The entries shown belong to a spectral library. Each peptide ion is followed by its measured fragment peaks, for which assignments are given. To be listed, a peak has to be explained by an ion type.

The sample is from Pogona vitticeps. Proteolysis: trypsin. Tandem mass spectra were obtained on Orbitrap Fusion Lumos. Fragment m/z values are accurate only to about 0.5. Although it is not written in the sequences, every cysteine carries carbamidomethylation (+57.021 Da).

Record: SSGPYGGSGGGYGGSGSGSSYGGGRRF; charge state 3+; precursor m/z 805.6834
666.42 [3] y14^2+,
729.09 [27] y24^3+,
748.11 [19] y25^3+,
776.29 [5] y16^2+,
833.72 [9] y18^2+,
861.94 [14] y19^2+,
881.53 [3] y8-18,
899.58 [2] y8,
905.60 [23] y20^2+,
933.91 [43] y21^2+,
962.44 [100] y22^2+,
1044.29 [37] y23^2+,
1092.73 [16] y24^2+,
1121.22 [14] y25^2+,
1164.51 [3] y26^2+,
1170.61 [3] y12-17
Probability: 99%